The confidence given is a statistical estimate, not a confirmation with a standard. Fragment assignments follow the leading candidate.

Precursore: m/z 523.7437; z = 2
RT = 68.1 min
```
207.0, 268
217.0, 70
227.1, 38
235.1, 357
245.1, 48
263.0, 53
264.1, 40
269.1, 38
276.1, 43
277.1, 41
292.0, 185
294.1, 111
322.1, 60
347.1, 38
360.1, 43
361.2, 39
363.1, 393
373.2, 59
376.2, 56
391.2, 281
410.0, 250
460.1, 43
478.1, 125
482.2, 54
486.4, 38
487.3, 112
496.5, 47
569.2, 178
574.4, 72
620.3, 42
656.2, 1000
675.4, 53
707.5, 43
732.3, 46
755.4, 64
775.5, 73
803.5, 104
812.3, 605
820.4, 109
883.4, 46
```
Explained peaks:
  322.1 y2 +FR
  482.2 y3 +C[Carbamidomethyl]
  569.2 y4 +S
  656.2 y5 +S
  755.4 y6 +V
  812.3 y7 +G
  883.4 y8 +A
  235.1 b2 +YA
  292.0 b3 +G
  391.2 b4 +V
  478.1 b5 +S
  217.0 b2-18
  373.2 b4-18
  460.1 b5-18
  207.0 a2
Best candidate: YAGVSSC[Carbamidomethyl]FR
Conf.: almost certain
Mods: carbamidomethylation on C7; Matched intensity: 63%; Cleavages seen: 7 of 8; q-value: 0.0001; Protein match: serine--tRNA ligase (CGC20_30630, A0A3S5H6H8); Location: 287-295; Protein's organism: Leishmania donovani; Precursor neutral mass: 1045.473 Da; Order not shown by the fragments: F8-R9

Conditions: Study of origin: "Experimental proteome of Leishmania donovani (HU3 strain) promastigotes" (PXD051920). The sample was sourced from Leishmania donovani. The sample: strain: HU3; material: promastigote cells; time: mid-logarithmic growth phase; medium: RPMI with 10% fetal bovine serum and hemin. Proteolytic enzyme: trypsin. Which instrument? LTQ Orbitrap Velos. MS2 resolution: low (0.5 m/z tolerance).